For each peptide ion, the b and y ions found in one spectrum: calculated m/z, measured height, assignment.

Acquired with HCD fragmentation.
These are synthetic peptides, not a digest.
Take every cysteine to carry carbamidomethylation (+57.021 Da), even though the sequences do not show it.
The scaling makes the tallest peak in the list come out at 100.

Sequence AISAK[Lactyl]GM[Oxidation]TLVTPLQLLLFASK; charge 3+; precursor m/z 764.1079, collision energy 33
147.113: 19% y1
185.128: 42% b2
234.145: 30% y2
272.160: 22% b3
305.182: 28% y3
343.198: 5% b4
424.713: 8% b8^2+
452.250: 43% y4
481.255: 4% b9^2+
543.314: 19% b5
565.334: 23% y5
600.335: 6% b6
615.876: 13% y11^2+
678.419: 43% y6
747.371: 10% b7
791.503: 50% y7
848.418: 33% b8
919.561: 52% y8
961.502: 19% b9
1032.645: 19% y9
1060.571: 6% b10
1129.698: 100% y10
1161.618: 5% b11
1230.746: 46% y11
1329.814: 17% y12

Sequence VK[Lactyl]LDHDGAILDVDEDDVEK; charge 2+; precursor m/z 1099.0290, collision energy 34
147.113: 49% y1
276.155: 69% y2
300.192: 85% b2
375.224: 49% y3
490.251: 54% y4
528.303: 19% b4
605.278: 26% y5
625.325: 19% b11^2+
665.362: 28% b5
734.320: 46% y6
780.389: 54% b6
837.410: 27% b7
849.347: 37% y7
908.447: 100% b8
948.416: 44% y8
949.437: 31% y17^2+
1021.531: 92% b9
1063.443: 48% y9
1134.615: 38% b10
1176.527: 49% y10
1249.642: 61% b11
1289.611: 17% y11
1348.711: 21% b12
1417.669: 39% y13
1463.738: 18% b13
1532.696: 29% y14
1822.834: 23% b16

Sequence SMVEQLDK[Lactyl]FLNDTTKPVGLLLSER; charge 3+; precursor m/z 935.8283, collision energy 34
175.119: 43% y1
219.080: 53% b2
318.148: 16% b3
391.194: 17% y3
447.191: 21% b4
617.362: 13% y5
787.467: 19% y7
828.470: 17% y15^2+
983.588: 100% y9
1059.576: 28% y18^2+
1111.683: 14% y10
1542.849: 16% y14
1655.933: 14% y15